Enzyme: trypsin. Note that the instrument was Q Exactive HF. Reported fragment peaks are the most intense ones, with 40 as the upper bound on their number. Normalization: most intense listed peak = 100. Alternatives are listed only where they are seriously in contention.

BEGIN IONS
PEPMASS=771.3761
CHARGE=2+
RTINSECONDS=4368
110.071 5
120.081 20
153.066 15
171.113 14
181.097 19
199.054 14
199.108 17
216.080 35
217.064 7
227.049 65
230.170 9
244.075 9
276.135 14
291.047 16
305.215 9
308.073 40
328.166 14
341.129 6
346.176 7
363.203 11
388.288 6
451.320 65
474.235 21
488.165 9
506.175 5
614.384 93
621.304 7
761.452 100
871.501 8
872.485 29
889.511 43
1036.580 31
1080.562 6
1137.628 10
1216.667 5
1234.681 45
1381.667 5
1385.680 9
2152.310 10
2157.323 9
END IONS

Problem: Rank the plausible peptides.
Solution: C[Carbamidomethyl]M[Oxidation]PTFQFYK[TMTpro], probability 0.99

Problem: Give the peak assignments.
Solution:
- 451.320: y1 +K[TMTpro]
- 614.384: y2 +Y
- 761.452: y3 +F
- 889.511: y4 +Q
- 1036.580: y5 +F
- 1137.628: y6 +T
- 1234.681: y7 +P
- 308.073: b2 +C[Carbamidomethyl]M[Oxidation]
- 506.175: b4 +PT
- 871.501: y4-H2O
- 872.485: y4-NH3
- 1216.667: y7-H2O
- 244.075: b2-CH4SO
- 341.129: b3-CH4SO
- 488.165: b4-H2O
- 171.113: int(PT-CO)
- 181.097: int(PT-H2O)
- 199.108: int(PT)
- 276.135: int(FQ)
- 328.166: int(PTF-H2O)
- 346.176: int(PTF)
- 474.235: int(PTFQ)
- 621.304: int(PTFQF)
- 120.081: immonium F
- 305.215: cleaved tag

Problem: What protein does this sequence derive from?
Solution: Thioredoxin (Txn, P11232), residues 73 to 81 (other genes whose proteins hold it: 1).

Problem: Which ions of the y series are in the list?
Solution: y1, y2, y3, y4, y5, y6 and y7.

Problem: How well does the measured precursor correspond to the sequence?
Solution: Computed m/z 771.3762, giving -0.2 ppm error.

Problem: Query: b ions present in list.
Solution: b2 and b4.